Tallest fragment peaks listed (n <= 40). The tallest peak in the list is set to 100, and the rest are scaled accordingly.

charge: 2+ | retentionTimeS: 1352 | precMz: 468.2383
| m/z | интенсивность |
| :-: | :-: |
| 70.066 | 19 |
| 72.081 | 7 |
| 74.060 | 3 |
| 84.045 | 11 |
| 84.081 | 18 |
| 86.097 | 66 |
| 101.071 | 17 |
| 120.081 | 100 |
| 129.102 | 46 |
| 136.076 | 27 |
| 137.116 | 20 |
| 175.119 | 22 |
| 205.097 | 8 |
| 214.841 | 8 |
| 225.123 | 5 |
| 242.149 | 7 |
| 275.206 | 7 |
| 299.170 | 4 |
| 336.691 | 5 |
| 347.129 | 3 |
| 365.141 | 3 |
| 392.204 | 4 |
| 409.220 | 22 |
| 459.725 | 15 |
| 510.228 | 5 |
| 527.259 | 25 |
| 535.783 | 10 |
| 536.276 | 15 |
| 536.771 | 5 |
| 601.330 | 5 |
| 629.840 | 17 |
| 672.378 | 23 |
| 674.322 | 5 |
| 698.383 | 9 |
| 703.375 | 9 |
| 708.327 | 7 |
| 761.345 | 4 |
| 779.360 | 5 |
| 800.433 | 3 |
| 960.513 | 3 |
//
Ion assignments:
  175.12 y1
  409.22 y3
  708.33 y6
  779.36 y7
  527.26 b5
  674.32 b6
  761.35 b7
  510.23 b5-NH3
  459.73 parent-NH3++
  70.07 Imm-P
  120.08 Imm-F
Call: RAPSDFSR [high, 99%]
Elemental formula: C39H62N14O13
Mass error: -0.0 ppm
Intensity explained: 38%
Source protein: Telomeric repeat-binding factor 1 (Terf1, P70371)
Species: Mus musculus
Order not fixed by the main ion series: P3-D5

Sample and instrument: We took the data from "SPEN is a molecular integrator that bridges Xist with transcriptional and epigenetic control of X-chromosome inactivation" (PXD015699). The sample was obtained from Mus musculus. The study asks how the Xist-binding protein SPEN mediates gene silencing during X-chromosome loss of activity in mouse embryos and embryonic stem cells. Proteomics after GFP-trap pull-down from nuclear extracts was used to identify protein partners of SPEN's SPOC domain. Conditions of this sample: material: nuclear extract; extract: GFP-trap immunoprecipitate. Proteolysis was carried out with trypsin. Fragmentation by HCD; spectra measured on Q Exactive HF-X.